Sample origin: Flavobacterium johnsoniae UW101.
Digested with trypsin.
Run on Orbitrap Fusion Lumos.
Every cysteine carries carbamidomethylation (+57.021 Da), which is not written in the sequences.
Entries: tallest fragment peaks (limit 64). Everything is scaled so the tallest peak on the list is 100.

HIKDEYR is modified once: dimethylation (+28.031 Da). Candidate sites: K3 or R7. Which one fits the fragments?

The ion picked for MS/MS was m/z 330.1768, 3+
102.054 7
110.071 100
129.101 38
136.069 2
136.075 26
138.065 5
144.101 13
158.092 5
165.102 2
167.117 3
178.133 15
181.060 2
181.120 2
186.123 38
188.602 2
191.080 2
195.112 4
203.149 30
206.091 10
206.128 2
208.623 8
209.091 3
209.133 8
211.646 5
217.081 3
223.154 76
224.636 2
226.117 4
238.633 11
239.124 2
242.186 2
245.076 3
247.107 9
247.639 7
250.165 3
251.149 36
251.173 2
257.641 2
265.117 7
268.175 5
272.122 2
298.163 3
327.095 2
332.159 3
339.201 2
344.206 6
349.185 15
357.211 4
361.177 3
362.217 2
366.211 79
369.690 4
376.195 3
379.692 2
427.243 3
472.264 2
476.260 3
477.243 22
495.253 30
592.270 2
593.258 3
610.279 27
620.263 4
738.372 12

R7, not K3, is consistent with y1+ at 203.149, y2+ at 366.211 and y3+ at 495.253. The peptide is HIKDEYR[Dimethyl], with the modification on R7.

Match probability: 90%
Fragment annotation: 102.05: E immonium, 110.07: H immonium, 136.08: Y immonium, 181.12: b3-H2O++, 186.12: y1-NH3+, 203.15: y1+, 217.08: internal DE-CO, 223.15: a2+, 238.63: b4-H2O++, 239.12: b4-NH3++, 242.19: internal IK, 245.08: internal DE, 247.64: b4++, 251.15: b2+, 349.19: y2-NH3+, 357.21: internal IKD, 361.18: y5-NH3++, 362.22: b3-NH3+, 366.21: y2+, 369.69: y5++, 476.26: b4-H2O+, 477.24: b4-NH3+, 495.25: y3+, 592.27: y4-H2O+, 593.26: y4-NH3+, 610.28: y4+, 738.37: y5+